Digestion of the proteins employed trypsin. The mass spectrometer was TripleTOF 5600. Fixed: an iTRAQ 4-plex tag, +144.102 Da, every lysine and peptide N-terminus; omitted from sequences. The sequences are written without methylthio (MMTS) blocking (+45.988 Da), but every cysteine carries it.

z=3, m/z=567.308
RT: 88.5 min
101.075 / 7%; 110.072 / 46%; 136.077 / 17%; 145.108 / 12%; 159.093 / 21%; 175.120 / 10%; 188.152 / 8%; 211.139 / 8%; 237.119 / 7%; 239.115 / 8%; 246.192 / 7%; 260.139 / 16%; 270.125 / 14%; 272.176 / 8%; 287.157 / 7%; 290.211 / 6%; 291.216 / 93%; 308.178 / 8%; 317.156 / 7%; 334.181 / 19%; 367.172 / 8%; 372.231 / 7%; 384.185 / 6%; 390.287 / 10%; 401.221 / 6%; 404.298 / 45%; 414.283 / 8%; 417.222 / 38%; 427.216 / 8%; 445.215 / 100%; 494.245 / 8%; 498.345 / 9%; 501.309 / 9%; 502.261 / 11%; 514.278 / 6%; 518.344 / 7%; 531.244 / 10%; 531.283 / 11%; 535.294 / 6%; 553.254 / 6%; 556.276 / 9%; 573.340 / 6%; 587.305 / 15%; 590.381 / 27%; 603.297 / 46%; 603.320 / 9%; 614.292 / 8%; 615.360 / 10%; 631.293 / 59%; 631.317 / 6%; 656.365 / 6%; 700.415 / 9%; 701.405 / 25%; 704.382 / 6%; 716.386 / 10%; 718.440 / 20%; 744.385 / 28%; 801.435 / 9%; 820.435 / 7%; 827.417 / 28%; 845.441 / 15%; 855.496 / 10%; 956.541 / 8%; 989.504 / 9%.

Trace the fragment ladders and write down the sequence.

The neutral mass calculated from the precursor m/z 567.308 and charge 3+ is 1698.902 Da.

Reading from the C-terminal end, the y series starts at water plus a proton (19.018):
y1 291.216: +272.198 = K(+144.10)
y2 404.298: +113.082 = L/I
y3 590.381: +186.083 = W
y4 718.440: +128.059 = Q
y5 855.496: +137.056 = H
y6 956.541: +101.045 = T
Delta mass, final y ion to intact peptide (MH+): 743.37 = a gap, not read here

b ions: N-terminus first, starting mass one proton (1.007):
b1 260.139: +259.132 = D with the terminal +144.10
b2 317.156: +57.017 = G
b3 445.215: +128.059 = Q
b4 631.293: +186.078 = W
b5 744.385: +113.092 = L/I
b6 845.441: +101.056 = T

The matched peptide reads DGQWITHQWIK and has a calculated mass of 1698.909 Da. Note that the steps do not separate L from I.

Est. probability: 99%
Peak annotations: 110.072 [imm H], 159.093 [imm W], 239.115 [internal TH], 260.139 [b1+], 291.216 [y1+], 317.156 [b2+], 367.172 [internal THQ], 401.221 [internal WIT], 404.298 [y2+], 417.222 [a3+], 445.215 [b3+], 553.254 [internal THQW], 590.381 [y3+], 603.297 [a4+], 631.293 [b4+], 701.405 [y4-NH3+], 716.386 [a5+], 718.440 [y4+], 744.385 [b5+], 827.417 [b6-H2O+], 845.441 [b6+], 855.496 [y5+], 956.541 [y6+]